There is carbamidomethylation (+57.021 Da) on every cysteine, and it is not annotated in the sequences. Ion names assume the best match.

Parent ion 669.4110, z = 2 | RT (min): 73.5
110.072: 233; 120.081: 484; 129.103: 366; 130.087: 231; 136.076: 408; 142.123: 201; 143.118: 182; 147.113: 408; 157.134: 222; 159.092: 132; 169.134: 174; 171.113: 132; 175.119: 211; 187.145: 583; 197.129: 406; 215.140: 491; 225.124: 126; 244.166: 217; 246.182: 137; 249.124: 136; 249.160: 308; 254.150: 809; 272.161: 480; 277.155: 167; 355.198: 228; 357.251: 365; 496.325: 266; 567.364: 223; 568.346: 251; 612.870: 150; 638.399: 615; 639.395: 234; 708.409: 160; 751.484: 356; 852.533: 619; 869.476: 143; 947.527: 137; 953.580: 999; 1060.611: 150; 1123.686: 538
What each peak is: {"y9": 953.58, "b3-H2O": 254.15, "y8": 852.53, "y6": 638.40, "a2": 187.15, "y11": 1123.69, "b2": 215.14, "b3": 272.16, "y1": 147.11, "b2-H2O": 197.13, "y1-H2O": 129.10, "y7": 751.48, "y4": 496.33, "immonium H": 110.07, "y1-NH3": 130.09, "y5": 567.36, "a3": 244.17, "int(GL-CO)": 143.12, "y12^2": 612.87, "y2": 246.18, "int(GL)": 171.11}
Best match: LTGLTTIAAHLVK
Confidence in the match: near certain
Modified residues: none
Molecular formula: C61H108N16O17
Error: -0.3 ppm
Source protein: Eukaryotic translation elongation factor 1 epsilon-1 (EEF1E1, O43324)
Residues: 41-53
Species: Homo sapiens
Precursor neutral mass: 1336.807 Da
Residues the ladder does not order: H10-L11

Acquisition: The sample analysed here came from Homo sapiens. Triton X-100/TBS protein extraction, ProteoMiner low-abundance protein enrichment, tryptic digestion, peptide fractionation; LC-MS/MS on Q Exactive HF with PRM verification. Sample conditions: material: bladder tissue; method: LC-MS/MS, Q Exactive HF. Fragmentation type: HCD.